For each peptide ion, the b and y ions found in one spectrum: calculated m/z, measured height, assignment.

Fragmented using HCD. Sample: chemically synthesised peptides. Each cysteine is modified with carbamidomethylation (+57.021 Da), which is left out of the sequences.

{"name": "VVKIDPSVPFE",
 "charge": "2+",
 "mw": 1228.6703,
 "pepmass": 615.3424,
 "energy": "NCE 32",
 "ions": [[148.060,110,"y1"],[199.144,30,"b2"],[295.129,300,"y2"],[327.239,40,"b3"],[392.182,1000,"y3"],[440.323,70,"b4"],[468.282,10,"b9²⁺"],[491.250,20,"y4"],[555.350,160,"b5"],[652.403,20,"b6"],[675.335,20,"y6"],[739.435,90,"b7"],[838.503,420,"b8"],[1031.541,40,"y9"],[1082.625,10,"b10"]]}

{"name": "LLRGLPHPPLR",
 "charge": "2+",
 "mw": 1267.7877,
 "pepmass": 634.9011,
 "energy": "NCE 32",
 "ions": [[175.119,1000,"y1"],[358.714,80,"y6²⁺"],[383.277,240,"b3"],[385.256,540,"y3"],[482.309,550,"y4"],[521.817,110,"y9²⁺"],[553.382,160,"b5"],[578.359,100,"y10²⁺"],[619.367,90,"y5"],[716.420,690,"y6"],[787.494,920,"b7"],[829.504,80,"y7"],[886.526,460,"y8"],[1094.683,240,"b10"]]}

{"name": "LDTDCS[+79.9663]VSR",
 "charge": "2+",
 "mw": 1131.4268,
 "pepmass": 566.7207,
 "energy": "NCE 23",
 "ions": [[175.119,120,"y1"],[229.118,780,"b2"],[262.151,190,"y2"],[330.166,140,"b3"],[344.628,20,"y5²⁺"],[361.219,60,"y3"],[402.141,30,"y6²⁺"],[445.193,160,"b4"],[452.665,860,"y7²⁺"],[510.179,90,"y8²⁺"],[528.218,150,"y4"],[605.224,50,"b5"],[688.248,270,"y5"],[803.275,350,"y6"],[904.323,1000,"y7"],[958.322,20,"b8"],[1019.350,430,"y8"]]}